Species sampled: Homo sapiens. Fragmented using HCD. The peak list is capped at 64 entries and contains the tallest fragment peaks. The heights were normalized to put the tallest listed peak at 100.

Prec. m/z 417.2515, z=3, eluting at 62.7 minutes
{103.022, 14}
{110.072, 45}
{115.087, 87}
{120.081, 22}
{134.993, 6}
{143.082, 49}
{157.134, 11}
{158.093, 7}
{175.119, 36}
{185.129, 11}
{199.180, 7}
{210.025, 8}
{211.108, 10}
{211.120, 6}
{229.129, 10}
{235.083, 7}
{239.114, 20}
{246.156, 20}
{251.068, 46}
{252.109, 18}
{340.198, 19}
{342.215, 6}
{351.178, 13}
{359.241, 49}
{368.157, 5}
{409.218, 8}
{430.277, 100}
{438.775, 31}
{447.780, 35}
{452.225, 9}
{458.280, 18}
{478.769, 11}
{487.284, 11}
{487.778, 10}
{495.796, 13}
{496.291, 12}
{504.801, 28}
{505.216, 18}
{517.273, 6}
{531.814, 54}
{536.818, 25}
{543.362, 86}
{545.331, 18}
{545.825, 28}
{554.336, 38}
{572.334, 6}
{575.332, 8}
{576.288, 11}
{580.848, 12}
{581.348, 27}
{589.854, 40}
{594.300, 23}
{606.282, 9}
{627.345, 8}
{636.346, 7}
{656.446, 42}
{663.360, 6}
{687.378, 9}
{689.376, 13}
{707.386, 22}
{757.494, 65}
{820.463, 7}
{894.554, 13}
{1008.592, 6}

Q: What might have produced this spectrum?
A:
  AAVNHTILALAR | 0.99

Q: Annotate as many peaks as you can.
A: 110.072 is immonium H; 115.087 is a2; 143.082 is b2; 157.134 is LA-CO internal; 158.093 is y1-NH3; 175.119 is y1; 185.129 is LA internal; 211.120 is HT-CO internal; 229.129 is y2-NH3; 239.114 is HT internal; 246.156 is y2; 252.109 is NH internal; 342.215 is y3-NH3; 351.178 is VNH internal; 359.241 is y3; 430.277 is y4; 438.775 is y8-H2O++; 447.780 is y8++; 452.225 is VNHT internal; 495.796 is y9-H2O++; 496.291 is y9-NH3++; 504.801 is y9++; 543.362 is y5; 545.331 is y10-H2O++; 545.825 is y10-NH3++; 554.336 is y10++; 576.288 is b6-H2O; 580.848 is y11-H2O++; 589.854 is y11++; 594.300 is b6; 656.446 is y6; 689.376 is b7-H2O; 707.386 is b7; 757.494 is y7; 820.463 is b8; 894.554 is y8; 1008.592 is y9

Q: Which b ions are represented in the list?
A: b2, b6, b7 and b8.

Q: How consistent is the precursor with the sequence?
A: Error in ppm: +1.9 (calculated m/z 417.2507).

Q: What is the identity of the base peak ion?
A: Peak m/z 430.277 -> y4: the last 4 residues (ALAR), charge 1+.